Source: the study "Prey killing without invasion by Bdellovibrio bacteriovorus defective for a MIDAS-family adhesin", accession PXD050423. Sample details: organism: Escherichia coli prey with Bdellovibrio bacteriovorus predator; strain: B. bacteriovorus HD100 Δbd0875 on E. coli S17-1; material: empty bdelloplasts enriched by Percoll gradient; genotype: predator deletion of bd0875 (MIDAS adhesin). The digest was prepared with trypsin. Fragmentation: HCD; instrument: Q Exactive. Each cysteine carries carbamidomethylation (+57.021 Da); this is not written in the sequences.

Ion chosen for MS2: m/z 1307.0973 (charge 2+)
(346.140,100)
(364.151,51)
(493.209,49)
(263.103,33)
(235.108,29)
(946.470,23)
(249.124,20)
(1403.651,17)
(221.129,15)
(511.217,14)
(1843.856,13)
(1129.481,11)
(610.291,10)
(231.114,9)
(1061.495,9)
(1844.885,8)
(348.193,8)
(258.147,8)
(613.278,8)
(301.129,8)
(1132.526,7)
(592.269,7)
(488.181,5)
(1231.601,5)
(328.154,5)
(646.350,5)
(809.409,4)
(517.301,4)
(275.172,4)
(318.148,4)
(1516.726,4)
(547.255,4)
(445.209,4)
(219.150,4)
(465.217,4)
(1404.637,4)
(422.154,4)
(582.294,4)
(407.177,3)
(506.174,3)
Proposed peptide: DFTFVCPTELGDVADHYEELQK
P(correct): 0.99
Chemical formula: C116H169N27O40S; Precursor error: +2.3 ppm; Cleavages seen: 15 of 21; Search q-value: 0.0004; Cleavage: one end was not made by the enzyme; Order not shown by the fragments: D1-F2, P7-E9, G11-D12, E19-L20, Q21-K22
Marked peaks:
(346.140,100) b3-H2O
(364.151,51) b3
(493.209,49) b4-H2O
(263.103,33) b2
(235.108,29) a2
(946.470,23) y7
(249.124,20) internal-FT
(1403.651,17) y12
(221.129,15) internal-FT-CO
(511.217,14) b4
(1843.856,13) y16
(1129.481,11) ?
(610.291,10) b5
(231.114,9) internal-FT-H2O
(1061.495,9) y8
(1844.885,8) ?
(348.193,8) internal-TFV
(258.147,8) y2-NH3
(613.278,8) ?
(301.129,8) internal-HY
(1132.526,7) y9
(592.269,7) ?
(488.181,5) internal-CPTE
(1231.601,5) y10
(328.154,5) internal-PTE
(646.350,5) y5
(809.409,4) y6
(517.301,4) y4
(275.172,4) y2
(318.148,4) ?
(1516.726,4) y13
(547.255,4) ?
(445.209,4) ?
(219.150,4) ?
(465.217,4) ?
(1404.637,4) ?
(422.154,4) ?
(582.294,4) a5
(407.177,3) internal-FVC
(506.174,3) ?